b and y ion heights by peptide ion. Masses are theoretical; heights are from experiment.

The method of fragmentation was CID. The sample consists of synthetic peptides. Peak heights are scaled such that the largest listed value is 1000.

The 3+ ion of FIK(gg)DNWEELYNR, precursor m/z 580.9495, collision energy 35
1) ion 175.119: 30 = y1+
2) ion 226.616: 10 = y3++
3) ion 261.160: 200 = b2+
4) ion 283.158: 20 = y4++
5) ion 289.162: 180 = y2+
6) ion 347.680: 110 = y5++
7) ion 412.201: 70 = y6++
8) ion 452.225: 1000 = y3+
9) ion 459.727: 210 = b6++
10) ion 503.298: 90 = b3+
11) ion 505.241: 60 = y7++
12) ion 524.248: 480 = b7++
13) ion 562.262: 200 = y8++
14) ion 565.309: 540 = y4+
15) ion 588.770: 30 = b8++
16) ion 618.325: 30 = b4+
17) ion 619.775: 80 = y9++
18) ion 645.312: 310 = b9++
19) ion 694.352: 730 = y5+
20) ion 726.843: 100 = b10++
21) ion 732.367: 270 = b5+
22) ion 740.844: 990 = y10++
23) ion 783.865: 60 = b11++
24) ion 797.386: 70 = y11++
25) ion 823.394: 200 = y6+
26) ion 918.447: 150 = b6+
27) ion 1047.489: 70 = b7+
28) ion 1176.532: 40 = b8+

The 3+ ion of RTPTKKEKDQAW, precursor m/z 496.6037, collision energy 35
1) ion 205.097: 210 = y1+
2) ion 258.156: 30 = b2+
3) ion 276.134: 70 = y2+
4) ion 356.727: 90 = b6++
5) ion 404.193: 30 = y3+
6) ion 421.248: 80 = b7++
7) ion 452.730: 220 = y7++
8) ion 456.257: 90 = b4+
9) ion 485.296: 260 = b8++
10) ion 516.777: 20 = y8++
11) ion 542.809: 220 = b9++
12) ion 567.301: 20 = y9++
13) ion 584.352: 320 = b5+
14) ion 606.838: 250 = b10++
15) ion 615.828: 40 = y10++
16) ion 642.357: 1000 = b11++
17) ion 647.315: 40 = y5+
18) ion 666.351: 10 = y11++
19) ion 712.446: 20 = b6+
20) ion 776.357: 150 = y6+
21) ion 904.452: 50 = y7+

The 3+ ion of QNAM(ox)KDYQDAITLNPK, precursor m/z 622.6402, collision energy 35
1) ion 243.109: 31 = b2+
2) ion 244.166: 125 = y2+
3) ion 295.142: 10 = b5++
4) ion 314.146: 21 = b3+
5) ion 343.216: 52 = y6++
6) ion 352.655: 10 = b6++
7) ion 358.208: 135 = y3+
8) ion 378.734: 21 = y7++
9) ion 434.187: 73 = b7++
10) ion 436.248: 21 = y8++
11) ion 461.181: 52 = b4+
12) ion 471.293: 271 = y4+
13) ion 498.216: 156 = b8++
14) ion 500.277: 62 = y9++
15) ion 555.730: 135 = b9++
16) ion 572.340: 1000 = y5+
17) ion 581.809: 83 = y10++
18) ion 589.276: 73 = b5+
19) ion 591.248: 417 = b10++
20) ion 639.322: 83 = y11++
21) ion 647.790: 83 = b11++
22) ion 685.424: 760 = y6+
23) ion 698.314: 52 = b12++
24) ion 703.370: 104 = y12++
25) ion 704.303: 62 = b6+
26) ion 754.856: 104 = b13++
27) ion 756.461: 344 = y7+
28) ion 776.887: 125 = y13++
29) ion 811.878: 94 = b14++
30) ion 812.406: 333 = y14++
31) ion 860.404: 62 = b15++
32) ion 867.367: 42 = b7+
33) ion 869.427: 73 = y15++
34) ion 871.488: 427 = y8+
35) ion 995.425: 10 = b8+
36) ion 999.547: 52 = y9+
37) ion 1162.610: 10 = y10+

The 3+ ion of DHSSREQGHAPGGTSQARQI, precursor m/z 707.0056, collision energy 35
1) ion 253.093: 50 = b2+
2) ion 416.262: 10 = y3+
3) ion 487.299: 70 = y4+
4) ion 507.770: 430 = y10++
5) ion 517.724: 500 = b9++
6) ion 543.289: 80 = y11++
7) ion 553.242: 610 = b10++
8) ion 583.258: 20 = b5+
9) ion 601.768: 20 = b11++
10) ion 611.818: 30 = y12++
11) ion 615.357: 40 = y5+
12) ion 630.279: 20 = b12++
13) ion 640.329: 30 = y13++
14) ion 658.790: 30 = b13++
15) ion 702.389: 20 = y6+
16) ion 803.437: 30 = y7+
17) ion 816.859: 20 = b16++
18) ion 840.359: 30 = b7+
19) ion 852.378: 10 = b17++
20) ion 860.458: 60 = y8+
21) ion 890.446: 60 = y17++
22) ion 897.381: 50 = b8+
23) ion 917.480: 90 = y9+
24) ion 933.962: 210 = y18++
25) ion 1014.533: 1000 = y10+
26) ion 1034.440: 80 = b9+
27) ion 1085.570: 110 = y11+
28) ion 1105.477: 250 = b10+

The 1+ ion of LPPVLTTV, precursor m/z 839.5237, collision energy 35
1) ion 308.197: 30 = b3+
2) ion 407.265: 750 = b4+
3) ion 433.266: 20 = y4+
4) ion 520.349: 1000 = b5+
5) ion 621.397: 720 = b6+
6) ion 629.387: 370 = y6+
7) ion 722.445: 930 = b7+
8) ion 726.440: 510 = y7+

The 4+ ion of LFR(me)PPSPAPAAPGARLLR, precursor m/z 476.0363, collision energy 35
1) ion 261.160: 20 = b2+
2) ion 341.214: 830 = y10+++
3) ion 343.227: 20 = y6++
4) ion 356.711: 100 = b6++
5) ion 391.753: 30 = y7++
6) ion 397.244: 460 = y12+++
7) ion 405.237: 70 = b7++
8) ion 427.272: 110 = y8++
9) ion 440.756: 560 = b8++
10) ion 462.791: 40 = y9++
11) ion 489.282: 10 = b9++
12) ion 490.956: 20 = y15+++
13) ion 511.317: 1000 = y10++
14) ion 546.835: 40 = y11++
15) ion 547.662: 220 = y16+++
16) ion 595.362: 170 = y12++
17) ion 596.685: 100 = y17+++
18) ion 638.878: 10 = y13++
19) ion 712.414: 120 = b6+
20) ion 880.504: 90 = b8+

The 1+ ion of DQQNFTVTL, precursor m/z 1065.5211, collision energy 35
1) ion 372.151: 12 = b3+
2) ion 486.194: 23 = b4+
3) ion 633.263: 233 = b5+
4) ion 694.377: 23 = y6+
5) ion 734.310: 128 = b6+
6) ion 822.436: 35 = y7+
7) ion 833.379: 1000 = b7+
8) ion 934.427: 523 = b8+
9) ion 950.494: 12 = y8+

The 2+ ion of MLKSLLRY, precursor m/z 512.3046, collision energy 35
1) ion 182.081: 30 = y1+
2) ion 245.132: 90 = b2+
3) ion 338.182: 60 = y2+
4) ion 373.227: 70 = b3+
5) ion 390.242: 600 = y6++
6) ion 421.768: 360 = b7++
7) ion 446.784: 220 = y7++
8) ion 451.266: 140 = y3+
9) ion 460.259: 80 = b4+
10) ion 564.350: 200 = y4+
11) ion 573.343: 40 = b5+
12) ion 651.382: 1000 = y5+
13) ion 686.427: 30 = b6+
14) ion 779.477: 430 = y6+
15) ion 842.528: 30 = b7+
16) ion 892.561: 60 = y7+